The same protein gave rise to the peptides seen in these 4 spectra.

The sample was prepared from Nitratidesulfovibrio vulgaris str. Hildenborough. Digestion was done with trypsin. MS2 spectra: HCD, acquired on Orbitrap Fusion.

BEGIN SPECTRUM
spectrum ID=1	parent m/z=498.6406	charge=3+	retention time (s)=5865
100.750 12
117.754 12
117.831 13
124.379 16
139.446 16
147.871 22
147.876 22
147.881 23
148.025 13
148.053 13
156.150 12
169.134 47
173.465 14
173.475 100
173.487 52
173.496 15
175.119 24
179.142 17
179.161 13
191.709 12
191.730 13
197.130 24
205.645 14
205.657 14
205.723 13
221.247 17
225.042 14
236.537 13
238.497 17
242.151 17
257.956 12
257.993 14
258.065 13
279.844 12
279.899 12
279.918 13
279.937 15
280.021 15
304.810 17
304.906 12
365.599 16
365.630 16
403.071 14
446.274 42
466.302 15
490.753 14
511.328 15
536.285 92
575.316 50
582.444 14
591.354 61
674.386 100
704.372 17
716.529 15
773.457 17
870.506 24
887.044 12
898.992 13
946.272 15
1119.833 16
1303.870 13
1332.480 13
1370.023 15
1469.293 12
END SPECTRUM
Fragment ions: 175.119 y1; 242.151 b3; 446.274 y4; 575.316 y5; 674.386 y6; 773.457 y7; 870.506 y8
Match: LAGLLGVPVVETVAR
Confidence: 99%
Other contenders: none

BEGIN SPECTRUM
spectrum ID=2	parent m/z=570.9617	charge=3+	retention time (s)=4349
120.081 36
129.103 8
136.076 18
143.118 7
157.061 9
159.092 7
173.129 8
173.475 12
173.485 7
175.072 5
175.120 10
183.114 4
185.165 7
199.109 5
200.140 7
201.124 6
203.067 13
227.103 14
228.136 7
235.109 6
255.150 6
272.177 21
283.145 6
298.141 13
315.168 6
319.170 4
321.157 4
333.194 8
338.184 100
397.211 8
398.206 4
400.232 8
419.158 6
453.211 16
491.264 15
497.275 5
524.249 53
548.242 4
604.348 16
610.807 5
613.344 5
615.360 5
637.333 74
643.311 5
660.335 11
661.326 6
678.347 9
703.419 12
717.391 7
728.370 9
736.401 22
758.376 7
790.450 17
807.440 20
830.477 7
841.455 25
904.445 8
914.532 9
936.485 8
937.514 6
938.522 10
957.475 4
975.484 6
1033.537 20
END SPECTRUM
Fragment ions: 136.076 imm Y; 173.129 a2; 175.120 y1; 183.114 b2-H2O; 199.109 int. PE-CO; 200.140 int. LN-CO; 201.124 b2; 227.103 int. PE; 228.136 int. LN; 298.141 int. PEA; 315.168 int. LNS; 319.170 y5++; 321.157 y2-NH3; 338.184 y2; 397.211 int. PEAV; 453.211 y3; 497.275 b5-H2O; 524.249 y4; 637.333 y5; 660.335 b6-H2O; 661.326 b6-NH3; 678.347 b6; 736.401 y6; 758.376 b7-NH3; 807.440 y7; 904.445 b8; 936.485 y8; 957.475 b9-H2O; 975.484 b9; 1033.537 y9
Match: VTLNSYPEAVIADYR
Confidence: 98%
Other contenders: none

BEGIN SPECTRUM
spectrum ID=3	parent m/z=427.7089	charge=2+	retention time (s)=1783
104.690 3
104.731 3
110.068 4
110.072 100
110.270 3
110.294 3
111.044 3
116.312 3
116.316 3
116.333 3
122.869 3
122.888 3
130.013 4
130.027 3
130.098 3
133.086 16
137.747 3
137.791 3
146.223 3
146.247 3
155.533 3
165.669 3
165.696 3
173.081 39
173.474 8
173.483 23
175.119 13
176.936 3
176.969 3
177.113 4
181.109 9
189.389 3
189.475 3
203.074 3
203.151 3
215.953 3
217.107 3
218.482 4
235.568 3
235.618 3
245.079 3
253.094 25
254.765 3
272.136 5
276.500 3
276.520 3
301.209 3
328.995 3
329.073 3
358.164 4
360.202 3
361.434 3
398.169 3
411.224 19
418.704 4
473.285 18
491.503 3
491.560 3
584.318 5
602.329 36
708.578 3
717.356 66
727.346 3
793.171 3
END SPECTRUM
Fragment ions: 110.072 imm H; 175.119 y1; 245.079 int. DE; 253.094 b2; 272.136 y2-NH3; 358.164 int. DEL; 360.202 y3; 418.704 parent-H2O++; 473.285 y4; 584.318 y5-H2O; 602.329 y5; 717.356 y6
Match: HDELANR
Confidence: 99%
Other contenders: none

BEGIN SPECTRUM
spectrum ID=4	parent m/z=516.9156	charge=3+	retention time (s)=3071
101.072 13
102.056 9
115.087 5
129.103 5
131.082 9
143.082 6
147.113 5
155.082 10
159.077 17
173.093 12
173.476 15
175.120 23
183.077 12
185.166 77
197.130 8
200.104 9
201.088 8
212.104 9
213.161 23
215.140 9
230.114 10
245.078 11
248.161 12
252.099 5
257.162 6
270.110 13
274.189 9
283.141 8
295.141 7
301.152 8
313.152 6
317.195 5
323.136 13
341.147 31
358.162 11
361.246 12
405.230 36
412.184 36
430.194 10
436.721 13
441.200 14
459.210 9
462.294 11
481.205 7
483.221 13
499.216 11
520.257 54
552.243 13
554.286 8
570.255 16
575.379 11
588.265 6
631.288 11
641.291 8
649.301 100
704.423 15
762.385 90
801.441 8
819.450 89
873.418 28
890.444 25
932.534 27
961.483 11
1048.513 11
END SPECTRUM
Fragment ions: 101.072 imm Q; 102.056 a1; 115.087 int. AA-CO; 131.082 int. AS-CO; 143.082 int. AA; 159.077 int. AS; 173.093 a2; 175.120 y1; 183.077 b2-H2O; 200.104 int. AQ; 201.088 b2; 212.104 int. ASA-H2O; 230.114 int. ASA; 245.078 int. ED; 257.162 y2-NH3; 270.110 b3-H2O; 274.189 y2; 301.152 int. ASAA; 341.147 b4-H2O; 358.162 int. LED; 405.230 y3; 412.184 b5-H2O; 430.194 b5; 436.721 y7-H2O++; 483.221 b6-H2O; 520.257 y4; 570.255 b7-H2O; 588.265 b7; 631.288 y5-H2O; 641.291 b8-H2O; 649.301 y5; 762.385 y6; 873.418 y7-NH3; 890.444 y7; 961.483 y8; 1048.513 y9
Match: EASAAASAQLEDMVR
Confidence: 99%
Other contenders: none
Probable second peptide in the scan: VLDELTLTK (2+, m/z 516.30): 147.113 y1; 213.161 b2; 248.161 y2; 361.246 y3; 462.294 y4; 575.379 y5; 704.423 y6; 819.450 y7; 932.534 y8

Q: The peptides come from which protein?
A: Ferrous iron transport protein B (feoB, Q728N2).

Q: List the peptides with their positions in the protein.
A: LAGLLGVPVVETVAR (134-148), EASAAASAQLEDMVR (226-240), VTLNSYPEAVIADYR (248-262), HDELANR (278-284).

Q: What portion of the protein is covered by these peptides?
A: Residue count: 52 covered of 732 total (7%).